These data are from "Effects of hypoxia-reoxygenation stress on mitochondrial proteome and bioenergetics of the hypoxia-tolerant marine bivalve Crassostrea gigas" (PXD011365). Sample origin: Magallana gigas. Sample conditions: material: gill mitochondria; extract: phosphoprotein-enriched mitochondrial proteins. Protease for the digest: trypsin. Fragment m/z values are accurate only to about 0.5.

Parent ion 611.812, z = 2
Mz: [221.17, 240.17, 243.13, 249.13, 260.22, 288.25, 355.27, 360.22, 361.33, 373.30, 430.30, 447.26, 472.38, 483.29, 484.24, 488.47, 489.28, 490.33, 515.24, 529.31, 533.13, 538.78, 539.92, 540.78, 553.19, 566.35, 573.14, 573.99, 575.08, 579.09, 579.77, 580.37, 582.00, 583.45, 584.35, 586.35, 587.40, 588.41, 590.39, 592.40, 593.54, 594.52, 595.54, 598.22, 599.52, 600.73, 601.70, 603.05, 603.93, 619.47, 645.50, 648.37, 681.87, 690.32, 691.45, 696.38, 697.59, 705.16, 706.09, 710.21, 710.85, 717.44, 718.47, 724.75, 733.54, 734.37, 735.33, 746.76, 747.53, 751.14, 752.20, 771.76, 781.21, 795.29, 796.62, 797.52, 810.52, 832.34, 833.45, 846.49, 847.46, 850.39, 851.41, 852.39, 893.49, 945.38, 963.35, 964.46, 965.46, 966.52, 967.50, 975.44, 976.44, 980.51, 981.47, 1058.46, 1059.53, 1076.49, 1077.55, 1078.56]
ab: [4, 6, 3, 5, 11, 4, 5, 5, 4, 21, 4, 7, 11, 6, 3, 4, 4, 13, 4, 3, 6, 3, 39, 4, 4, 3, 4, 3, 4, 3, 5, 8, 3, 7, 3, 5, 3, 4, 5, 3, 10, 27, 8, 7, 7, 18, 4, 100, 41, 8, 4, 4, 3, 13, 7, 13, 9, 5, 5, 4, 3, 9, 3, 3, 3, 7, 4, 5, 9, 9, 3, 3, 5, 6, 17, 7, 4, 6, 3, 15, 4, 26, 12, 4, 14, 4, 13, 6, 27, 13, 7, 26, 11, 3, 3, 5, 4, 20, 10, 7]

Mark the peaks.
  260.22 y2
  472.38 y4
  619.47 y5
  690.32 y6
  965.46 y8
  539.92 y9^2+
  533.13 b5
  751.14 b7
  963.35 b9
  1076.49 b10
  243.13 y2-17
  240.17 b3-18
  515.24 b5-18
  945.38 b9-18
  1058.46 b10-18
  373.30 y3 or b4
  850.39 y7 or b8
  603.05 prec-18^2+
  691.45 y6 13C
  752.20 b7 13C
  964.46 b9 13C
  966.52 y8 13C
  1059.53 b10-18 13C
  1077.55 b10 13C

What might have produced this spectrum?
GSLDC(cam)AM(ox)VIIK (confidence 0.99)

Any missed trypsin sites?
None present.

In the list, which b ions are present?
b5, b7, b9 and b10.

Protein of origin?
ADP/ATP translocase (CGI_10025401, K1R0Y9), residues 251 to 261; number of other genes with the same peptide: 4.

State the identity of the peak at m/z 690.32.
mz=690.32; ion=y6; description=the last 6 residues (AMVIIK), charge 1+